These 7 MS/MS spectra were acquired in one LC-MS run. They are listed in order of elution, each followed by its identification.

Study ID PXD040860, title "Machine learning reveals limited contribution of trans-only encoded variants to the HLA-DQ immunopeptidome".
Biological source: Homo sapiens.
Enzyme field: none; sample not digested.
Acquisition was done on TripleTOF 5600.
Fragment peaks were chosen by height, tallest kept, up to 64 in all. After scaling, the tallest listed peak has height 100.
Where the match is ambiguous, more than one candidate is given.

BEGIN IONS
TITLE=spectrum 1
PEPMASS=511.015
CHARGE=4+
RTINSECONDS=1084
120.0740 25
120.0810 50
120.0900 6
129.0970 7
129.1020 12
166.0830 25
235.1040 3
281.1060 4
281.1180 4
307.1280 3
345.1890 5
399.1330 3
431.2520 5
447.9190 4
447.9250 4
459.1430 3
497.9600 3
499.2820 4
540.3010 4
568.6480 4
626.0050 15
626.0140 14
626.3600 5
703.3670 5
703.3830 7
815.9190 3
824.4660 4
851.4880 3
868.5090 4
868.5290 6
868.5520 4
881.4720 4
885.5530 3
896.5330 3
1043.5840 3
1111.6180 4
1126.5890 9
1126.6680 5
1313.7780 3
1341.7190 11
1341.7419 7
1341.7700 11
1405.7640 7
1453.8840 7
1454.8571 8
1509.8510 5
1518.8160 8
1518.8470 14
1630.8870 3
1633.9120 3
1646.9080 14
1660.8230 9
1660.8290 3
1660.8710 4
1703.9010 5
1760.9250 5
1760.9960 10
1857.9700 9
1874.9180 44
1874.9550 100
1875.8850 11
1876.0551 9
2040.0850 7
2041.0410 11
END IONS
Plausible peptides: {"SKFHRVIKDFM(ox)IQGGDF": 0.99}
Elemental formula: C93H141N25O25S
From protein: Peptidyl-prolyl cis-trans isomerase B (PPIB, P23284)
Precursor neutral mass: 2040.031 Da
Residues the ladder does not order: S1-I7, K8-D9, F10-M11
Peak identities: 120.0810 -> Imm-F, 166.0830 -> y1, 626.0050 -> b16+++, 1646.9080 -> b13, 1875.8850 -> b16, 2041.0410 -> prec, 1857.9700 -> b16-H2O, 1518.8160 -> b12, 1341.7419 -> b11-CH4SO, 1405.7640 -> b11, 1760.9250 -> b15, 703.3670 -> b11++, 1703.9010 -> b14, 345.1890 -> b3-H2O, 540.3010 -> internal-FHRV, 568.6480 -> b14+++, 281.1180 -> y2, 868.5090 -> b7, 1111.6180 -> b9, 1660.8290 -> y14-H2O, 851.4880 -> b7-NH3

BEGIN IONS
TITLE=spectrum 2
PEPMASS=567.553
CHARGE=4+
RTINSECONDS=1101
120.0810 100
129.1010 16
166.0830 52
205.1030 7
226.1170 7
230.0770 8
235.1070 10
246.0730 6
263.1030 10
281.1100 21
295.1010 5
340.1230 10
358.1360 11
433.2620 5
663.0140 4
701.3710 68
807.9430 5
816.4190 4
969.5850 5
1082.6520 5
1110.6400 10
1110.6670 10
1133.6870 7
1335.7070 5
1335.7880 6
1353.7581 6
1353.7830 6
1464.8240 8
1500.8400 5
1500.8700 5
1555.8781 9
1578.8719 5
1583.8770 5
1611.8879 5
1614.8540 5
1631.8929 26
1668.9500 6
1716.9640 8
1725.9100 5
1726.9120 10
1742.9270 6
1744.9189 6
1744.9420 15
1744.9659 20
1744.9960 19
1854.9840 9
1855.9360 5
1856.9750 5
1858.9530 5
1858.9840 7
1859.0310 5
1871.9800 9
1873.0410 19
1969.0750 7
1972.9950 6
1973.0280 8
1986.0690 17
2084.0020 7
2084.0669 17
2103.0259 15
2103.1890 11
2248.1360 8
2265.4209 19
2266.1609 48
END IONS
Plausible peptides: {"KNSKFHRVIKDFMIQGGDF": 0.90}
Elemental formula: C103H159N29O27S
From protein: Peptidyl-prolyl cis-trans isomerase B (PPIB, P23284)
Precursor neutral mass: 2266.183 Da
Residues the ladder does not order: K1-I9, K10-D11
Peak identities: 120.0810 -> Imm-F, 701.3710 -> b18+++, 166.0830 -> y1, 1631.8929 -> b13, 281.1100 -> y2, 1744.9659 -> b14, 1873.0410 -> b15, 2084.0669 -> b18-H2O, 358.1360 -> internal-QGGD, 263.1030 -> y2-H2O, 1726.9120 -> b14-H2O, 1110.6400 -> b9, 1854.9840 -> b15-H2O, 230.0770 -> internal-GGD, 1716.9640 -> a14, 226.1170 -> b2-NH3, 1969.0750 -> b17-H2O, 1353.7830 -> b11, 1335.7880 -> b11-H2O, 1855.9360 -> b15-NH3, 1500.8400 -> b12, 1614.8540 -> b13-NH3, 1082.6520 -> a9, 807.9430 -> b13-NH3++, 816.4190 -> b13++, 663.0140 -> b17+++

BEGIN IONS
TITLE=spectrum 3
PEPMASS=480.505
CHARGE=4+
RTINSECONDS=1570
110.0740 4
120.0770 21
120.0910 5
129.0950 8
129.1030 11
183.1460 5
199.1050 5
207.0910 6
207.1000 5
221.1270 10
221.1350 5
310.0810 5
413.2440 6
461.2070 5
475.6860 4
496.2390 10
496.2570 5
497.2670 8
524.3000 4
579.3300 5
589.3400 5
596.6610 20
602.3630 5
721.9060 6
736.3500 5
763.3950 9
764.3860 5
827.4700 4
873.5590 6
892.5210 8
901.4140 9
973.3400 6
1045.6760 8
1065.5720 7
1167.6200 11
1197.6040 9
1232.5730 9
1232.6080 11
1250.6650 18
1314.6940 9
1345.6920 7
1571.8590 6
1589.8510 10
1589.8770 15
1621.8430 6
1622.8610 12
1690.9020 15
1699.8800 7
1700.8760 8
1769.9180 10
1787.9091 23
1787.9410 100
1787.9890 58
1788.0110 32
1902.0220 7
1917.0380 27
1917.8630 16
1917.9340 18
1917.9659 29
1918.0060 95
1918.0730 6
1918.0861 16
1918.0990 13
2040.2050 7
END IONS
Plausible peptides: {"MPTFQFFKKGQKVGEF": 0.99}
Elemental formula: C92H135N21O22S
From protein: Thioredoxin (TXN, P10599)
Precursor neutral mass: 1917.991 Da
Residues the ladder does not order: F7-K8, G10-Q11, K12-F16
Peak identities: 1787.9410 -> y15, 596.6610 -> y15+++, 1690.9020 -> y14, 1167.6200 -> y10, 1769.9180 -> y15-H2O, 1589.8510 -> y13, 1314.6940 -> y11, 892.5210 -> y8, 1571.8590 -> y13-H2O, 721.9060 -> y12++, 764.3860 -> y7, 579.3300 -> y5

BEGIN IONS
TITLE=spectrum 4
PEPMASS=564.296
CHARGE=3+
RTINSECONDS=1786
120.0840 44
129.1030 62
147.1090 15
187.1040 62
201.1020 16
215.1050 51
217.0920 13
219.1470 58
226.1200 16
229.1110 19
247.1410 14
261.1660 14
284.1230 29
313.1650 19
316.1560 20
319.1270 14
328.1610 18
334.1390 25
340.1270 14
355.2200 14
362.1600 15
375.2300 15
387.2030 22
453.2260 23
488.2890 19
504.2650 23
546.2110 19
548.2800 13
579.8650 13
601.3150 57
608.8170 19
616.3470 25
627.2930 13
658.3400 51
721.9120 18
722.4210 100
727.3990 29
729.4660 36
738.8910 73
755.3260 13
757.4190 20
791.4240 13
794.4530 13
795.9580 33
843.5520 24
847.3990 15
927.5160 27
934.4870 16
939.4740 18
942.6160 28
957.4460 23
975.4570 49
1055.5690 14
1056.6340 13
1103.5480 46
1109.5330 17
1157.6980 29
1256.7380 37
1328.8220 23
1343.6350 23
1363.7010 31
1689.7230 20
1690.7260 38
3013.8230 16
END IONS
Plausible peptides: {"DVLFLKDCVGPEVEK": 0.99}
Elemental formula: C76H123N17O24S
From protein: Phosphoglycerate kinase 1 (PGK1, P00558)
Precursor neutral mass: 1689.866 Da
Residues the ladder does not order: D1-V2, D7-C8, V13-E14
Peak identities: 738.8910 -> y13++, 129.1030 -> y1-H2O, 187.1040 -> a2, 601.3150 -> y5, 658.3400 -> y6, 215.1050 -> b2, 975.4570 -> y9, 1103.5480 -> y10, 120.0840 -> Imm-F, 1363.7010 -> y12, 284.1230 -> internal-GPE, 504.2650 -> y4, 957.4460 -> y9-H2O, 757.4190 -> y7, 608.8170 -> y11++, 934.4870 -> b8, 147.1090 -> y1, 375.2300 -> y3
Likely interfering peptide: VFDAVTDVIIKNNLK/3 at m/z 563.66, with 247.1410 -> b2, 488.2890 -> y4, 729.4660 -> y6, 1056.6340 -> y9, 1157.6980 -> y10

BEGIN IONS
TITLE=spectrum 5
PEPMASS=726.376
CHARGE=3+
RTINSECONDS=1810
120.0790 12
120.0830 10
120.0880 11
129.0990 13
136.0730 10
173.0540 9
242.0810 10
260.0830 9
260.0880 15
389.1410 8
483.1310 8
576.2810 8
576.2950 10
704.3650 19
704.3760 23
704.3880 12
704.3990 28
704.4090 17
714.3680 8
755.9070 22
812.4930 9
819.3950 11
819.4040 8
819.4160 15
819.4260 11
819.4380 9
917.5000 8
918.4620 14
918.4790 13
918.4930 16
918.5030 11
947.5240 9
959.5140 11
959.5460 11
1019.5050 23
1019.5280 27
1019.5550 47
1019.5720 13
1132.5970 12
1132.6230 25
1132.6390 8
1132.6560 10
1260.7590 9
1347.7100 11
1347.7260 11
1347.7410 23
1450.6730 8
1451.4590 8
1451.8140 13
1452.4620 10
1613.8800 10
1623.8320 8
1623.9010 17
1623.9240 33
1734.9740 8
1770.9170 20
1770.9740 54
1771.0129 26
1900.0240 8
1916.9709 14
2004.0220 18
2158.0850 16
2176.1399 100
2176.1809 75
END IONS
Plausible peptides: {"DGSFFLYSKLTVDKSRWQ": 0.99}
Elemental formula: C101H149N25O29
Precursor neutral mass: 2176.106 Da
Residues the ladder does not order: D1-G2, S8-K9, S15-Q18
Peak identities: 1770.9740 -> y14, 1019.5280 -> y8, 1132.6230 -> y9, 1347.7410 -> y11, 755.9070 -> y12++, 1623.9010 -> y13, 819.4160 -> y6, 260.0880 -> b3, 918.4790 -> y7, 120.0790 -> Imm-F, 704.3880 -> y5, 959.5140 -> y15++, 136.0730 -> Imm-Y, 242.0810 -> b3-H2O, 576.2950 -> y4, 173.0540 -> b2, 1900.0240 -> y15-H2O, 389.1410 -> b4-H2O

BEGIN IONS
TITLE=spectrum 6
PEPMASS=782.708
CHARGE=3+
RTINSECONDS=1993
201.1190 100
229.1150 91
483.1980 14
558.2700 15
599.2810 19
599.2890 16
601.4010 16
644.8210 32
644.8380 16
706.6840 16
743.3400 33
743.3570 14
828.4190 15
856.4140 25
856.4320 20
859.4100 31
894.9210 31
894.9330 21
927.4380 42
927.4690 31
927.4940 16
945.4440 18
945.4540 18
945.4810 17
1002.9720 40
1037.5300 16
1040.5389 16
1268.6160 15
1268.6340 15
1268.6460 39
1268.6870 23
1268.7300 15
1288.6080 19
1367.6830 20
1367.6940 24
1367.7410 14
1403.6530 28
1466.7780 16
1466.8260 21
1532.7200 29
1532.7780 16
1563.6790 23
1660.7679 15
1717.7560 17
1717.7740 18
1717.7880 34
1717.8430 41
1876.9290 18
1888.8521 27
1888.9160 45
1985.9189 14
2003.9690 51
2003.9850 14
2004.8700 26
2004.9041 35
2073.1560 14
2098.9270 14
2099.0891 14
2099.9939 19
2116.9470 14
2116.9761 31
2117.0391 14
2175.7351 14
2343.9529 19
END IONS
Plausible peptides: {"DILDTAGQEDYAAIRDNYFR": 0.99}
Elemental formula: C102H152N28O36
Precursor neutral mass: 2345.102 Da
Residues the ladder does not order: D1-I2, Y11-D16, N17-R20
Peak identities: 201.1190 -> a2, 229.1150 -> b2, 1002.9720 -> y17++, 2004.9041 -> y17, 1717.7880 -> y14, 644.8210 -> y10++, 859.4100 -> y14++, 894.9210 -> y15++, 1532.7200 -> y12, 1403.6530 -> y11, 1288.6080 -> y10, 2099.9939 -> y18-H2O, 945.4440 -> y16++, 1037.5300 -> y8-NH3, 599.2890 -> y4, 558.2700 -> b5, 1660.7679 -> y13

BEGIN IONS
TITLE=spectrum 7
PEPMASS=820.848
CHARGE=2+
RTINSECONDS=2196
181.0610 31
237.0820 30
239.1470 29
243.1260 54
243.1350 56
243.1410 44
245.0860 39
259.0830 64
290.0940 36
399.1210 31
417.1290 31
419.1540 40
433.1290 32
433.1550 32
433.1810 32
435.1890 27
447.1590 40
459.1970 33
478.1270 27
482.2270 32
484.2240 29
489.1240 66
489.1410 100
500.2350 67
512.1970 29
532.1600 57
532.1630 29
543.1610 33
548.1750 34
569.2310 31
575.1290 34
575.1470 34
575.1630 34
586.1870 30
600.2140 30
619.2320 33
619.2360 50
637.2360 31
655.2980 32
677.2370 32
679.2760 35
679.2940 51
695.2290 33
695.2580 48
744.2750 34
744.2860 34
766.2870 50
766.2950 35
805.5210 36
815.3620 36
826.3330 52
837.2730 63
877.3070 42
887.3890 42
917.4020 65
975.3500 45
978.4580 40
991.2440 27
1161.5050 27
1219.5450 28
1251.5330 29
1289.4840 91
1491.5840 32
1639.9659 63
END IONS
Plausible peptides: {"DEDGDLVAFSSDEEL": 0.99}
Elemental formula: C68H101N15O32
From protein: Sequestosome-1 (SQSTM1, Q13501)
Precursor neutral mass: 1639.681 Da
Residues the ladder does not order: D1-E2, D3-G4, L6-V7, S10-D12, E13-L15
Peak identities: 532.1600 -> b5, 243.1350 -> y2-H2O, 826.3330 -> y7, 978.4580 -> y9-H2O, 245.0860 -> b2, 815.3620 -> b8, 679.2760 -> y6, 744.2860 -> b7, 1491.5840 -> b14-H2O, 417.1290 -> b4, 399.1210 -> b4-H2O, 1251.5330 -> b12